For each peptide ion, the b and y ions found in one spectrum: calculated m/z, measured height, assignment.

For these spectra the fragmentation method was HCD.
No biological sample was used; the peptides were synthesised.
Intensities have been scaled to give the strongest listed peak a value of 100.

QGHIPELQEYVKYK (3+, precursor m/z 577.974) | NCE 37
147.113	63	y_1
267.145	6	b_5²⁺
310.176	78	y_2
323.146	100	b_3
331.666	15	b_6²⁺
350.705	8	y_5²⁺
388.208	5	b_7²⁺
415.226	5	y_6²⁺
436.230	70	b_4
438.271	75	y_3
452.238	5	b_8²⁺
533.283	8	b_5
537.340	38	y_4
648.845	8	y_10²⁺
662.326	62	b_6
700.403	41	y_5
775.410	25	b_7
829.445	41	y_6
957.504	15	y_7
1070.588	9	y_8
1199.631	6	y_9
1296.683	5	y_10

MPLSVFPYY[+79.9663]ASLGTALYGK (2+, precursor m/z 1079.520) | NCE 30
147.113	5	y_1
204.134	14	y_2
229.101	5	b_2
342.185	40	b_3
367.198	30	y_3
429.217	26	b_4
480.282	6	y_4
528.285	26	b_5
551.319	7	y_5
675.353	16	b_6
709.388	32	y_7
742.347	44	y_13²⁺
815.881	19	y_14²⁺
822.472	8	y_8
909.504	15	y_9
980.541	8	y_10
1223.571	6	y_11
1386.634	5	y_12
1483.687	100	y_13
1630.755	35	y_14

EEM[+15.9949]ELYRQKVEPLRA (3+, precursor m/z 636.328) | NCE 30
228.650	5	y_4²⁺
259.092	36	b_2
406.128	10	b_3
406.753	7	y_7²⁺
456.293	92	y_4
535.170	5	b_4
548.833	51	y_9²⁺
585.336	100	y_5
661.824	13	b_10²⁺
684.404	100	y_6
686.907	83	y_11²⁺
726.345	7	b_11²⁺
751.428	79	y_12²⁺
812.499	11	y_7
824.946	75	y_13²⁺
831.414	6	b_13²⁺
889.467	6	y_14²⁺
1095.478	7	b_8

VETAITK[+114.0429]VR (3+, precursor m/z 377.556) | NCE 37
175.119	41	y_1
229.118	33	b_2
274.187	45	y_2
309.190	1	y_4²⁺
330.166	13	b_3
401.203	3	b_4
516.325	41	y_3
617.373	100	y_4
730.457	36	y_5
801.494	16	y_6
902.542	1	y_7

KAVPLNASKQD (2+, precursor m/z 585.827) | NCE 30
200.139	8	b_2
262.103	17	y_2
299.208	60	b_3
436.727	10	y_8²⁺
477.230	7	y_4
486.261	7	y_9²⁺
519.309	12	b_10²⁺
623.388	7	b_6
662.310	7	y_6
781.457	8	b_8
872.447	100	y_8
909.552	26	b_9
971.516	11	y_9
1042.553	10	y_10

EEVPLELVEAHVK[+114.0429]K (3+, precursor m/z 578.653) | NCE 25
259.092	15	b_2
358.161	4	b_3
389.251	1	y_2
462.767	2	y_7²⁺
488.319	1	y_3
519.309	4	y_8²⁺
583.830	10	y_9²⁺
625.378	2	y_4
640.372	7	y_10²⁺
688.898	100	y_11²⁺
696.415	2	y_5
738.433	13	y_12²⁺
825.458	3	y_6
924.526	2	y_7
1037.610	1	y_8
1166.653	1	y_9